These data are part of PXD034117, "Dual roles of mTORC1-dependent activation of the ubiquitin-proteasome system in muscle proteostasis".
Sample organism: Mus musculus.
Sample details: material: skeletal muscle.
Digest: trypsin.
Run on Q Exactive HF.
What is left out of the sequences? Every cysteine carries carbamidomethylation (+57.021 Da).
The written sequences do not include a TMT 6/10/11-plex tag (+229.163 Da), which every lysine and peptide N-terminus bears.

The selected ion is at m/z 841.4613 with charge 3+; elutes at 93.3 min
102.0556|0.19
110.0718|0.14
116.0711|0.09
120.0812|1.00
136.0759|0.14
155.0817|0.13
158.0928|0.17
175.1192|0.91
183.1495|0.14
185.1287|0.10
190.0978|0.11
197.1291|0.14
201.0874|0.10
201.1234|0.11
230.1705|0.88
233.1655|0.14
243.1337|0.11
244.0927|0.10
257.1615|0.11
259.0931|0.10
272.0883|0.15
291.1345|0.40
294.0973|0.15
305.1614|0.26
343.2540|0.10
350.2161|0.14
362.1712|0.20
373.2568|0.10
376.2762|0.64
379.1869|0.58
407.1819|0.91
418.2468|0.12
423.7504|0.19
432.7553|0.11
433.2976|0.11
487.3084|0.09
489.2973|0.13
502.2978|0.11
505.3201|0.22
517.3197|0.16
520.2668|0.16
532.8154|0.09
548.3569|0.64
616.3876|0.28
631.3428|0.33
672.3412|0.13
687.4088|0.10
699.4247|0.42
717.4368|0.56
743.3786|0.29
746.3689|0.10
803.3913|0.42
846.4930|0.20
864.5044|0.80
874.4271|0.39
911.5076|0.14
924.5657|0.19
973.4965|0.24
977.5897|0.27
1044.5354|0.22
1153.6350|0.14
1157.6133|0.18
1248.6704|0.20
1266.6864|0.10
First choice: ISSVTFLSDSVLAVAGDEEVVR 0.99
Modified residues: only the fixed ones; Formula: C108[13C]4H185N26[15N]O38; Theoretical neutral mass: 2521.3478 Da; Precursor error: +5.6 ppm; Matched intensity: 54%; Order not fixed by the main ion series: S8-S10
Peak identities: 102.06 E immonium | 120.08 F immonium | 158.09 y(1)-NH3+ | 175.12 y(1)+ | 185.13 internal LA | 201.12 internal VT | 230.17 whole tag | 244.09 internal AGD | 257.16 y(2)-NH3+ | 259.09 internal EE | 343.25 b(1)+ | 373.26 y(3)+ | 502.30 y(4)+ | 517.32 b(3)+ | 616.39 b(4)+ | 631.34 y(5)+ | 699.42 b(5)-H2O+ | 717.44 b(5)+ | 746.37 y(6)+ | 803.39 y(7)+ | 846.49 b(6)-H2O+ | 864.50 b(6)+ | 874.43 y(8)+ | 973.50 y(9)+ | 977.59 b(7)+ | 1044.54 y(10)+ | 1157.61 y(11)+ | 1248.67 b(10)-H2O+ | 1266.69 b(10)+